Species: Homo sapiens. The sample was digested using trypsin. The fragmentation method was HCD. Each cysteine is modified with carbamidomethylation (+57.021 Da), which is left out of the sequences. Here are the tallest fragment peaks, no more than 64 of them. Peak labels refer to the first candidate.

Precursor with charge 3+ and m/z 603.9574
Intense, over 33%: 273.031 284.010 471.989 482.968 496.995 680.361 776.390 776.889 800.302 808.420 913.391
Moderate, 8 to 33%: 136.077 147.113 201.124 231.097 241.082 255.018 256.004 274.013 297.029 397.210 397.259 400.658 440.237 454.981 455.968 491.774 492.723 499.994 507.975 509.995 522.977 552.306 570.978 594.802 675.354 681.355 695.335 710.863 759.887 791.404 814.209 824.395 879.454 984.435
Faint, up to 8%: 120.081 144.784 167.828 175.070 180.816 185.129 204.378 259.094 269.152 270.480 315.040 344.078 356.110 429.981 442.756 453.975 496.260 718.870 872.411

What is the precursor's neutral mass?
1808.850 Da; that is (m/z − 1.00728) times 3.

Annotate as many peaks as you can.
{"147.113": "y1 +K", "552.306": "y4 +YLE", "680.361": "y5 +Q", "808.420": "y6 +Q", "879.454": "y7 +A", "440.237": "y7^2+", "675.354": "y11^2+", "718.870": "y12^2+ +S", "776.390": "y13^2+ +D", "259.094": "b2 +EE", "791.404": "y6-17", "241.082": "b2-18", "356.110": "b3-18", "800.302": "b7-18", "400.658": "b7-18^2+", "913.391": "b8-18", "984.435": "b9-18", "492.723": "b9-18^2+", "231.097": "a2", "136.077": "immonium Y", "776.889": "y13^2+ iso1"}

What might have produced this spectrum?
* EEDSNKDLAQQYLEK [confident, 99%]

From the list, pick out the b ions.
b2.

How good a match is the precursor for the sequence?
theoretical_mz=603.9549; error=+4.2 ppm.